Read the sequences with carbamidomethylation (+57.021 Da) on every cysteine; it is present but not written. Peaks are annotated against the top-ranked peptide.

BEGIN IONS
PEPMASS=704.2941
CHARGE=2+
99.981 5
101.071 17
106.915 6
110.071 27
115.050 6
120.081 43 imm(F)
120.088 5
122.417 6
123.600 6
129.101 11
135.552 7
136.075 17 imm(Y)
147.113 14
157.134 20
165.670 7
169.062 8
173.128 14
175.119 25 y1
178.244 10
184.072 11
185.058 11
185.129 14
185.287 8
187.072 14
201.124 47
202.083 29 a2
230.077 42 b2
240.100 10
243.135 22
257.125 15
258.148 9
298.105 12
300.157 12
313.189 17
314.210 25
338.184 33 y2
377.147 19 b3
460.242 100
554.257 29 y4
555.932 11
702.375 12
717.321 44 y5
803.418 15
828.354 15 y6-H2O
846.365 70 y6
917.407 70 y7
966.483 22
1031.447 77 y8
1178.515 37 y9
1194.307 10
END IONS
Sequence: NDFNAEYSEYR [secure, 99%]
Mods: none; Chemical formula: C61H82N16O23; Bond coverage: 8 of 10; Measured neutral mass: 1406.574 Da; Order not fixed by the main ion series: N1-D2, S8-E9

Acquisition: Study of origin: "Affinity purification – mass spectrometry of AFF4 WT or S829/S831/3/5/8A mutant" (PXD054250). Sample source (organism): Homo sapiens. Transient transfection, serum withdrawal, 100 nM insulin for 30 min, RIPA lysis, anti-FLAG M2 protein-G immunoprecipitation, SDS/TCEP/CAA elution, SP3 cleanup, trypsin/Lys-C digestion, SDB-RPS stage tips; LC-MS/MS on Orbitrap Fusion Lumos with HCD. Experimental condition: strain: HEK293T; material: cells; treatment: insulin; dose: 100 nM; time: 30 min; extract: anti-FLAG immunoprecipitation. Enzyme used for proteolysis: trypsin. The instrument in this experiment was Orbitrap Fusion Lumos. These are deconvoluted peaks, so an ion of higher charge, the precursor included, can appear at its 1+ m/z.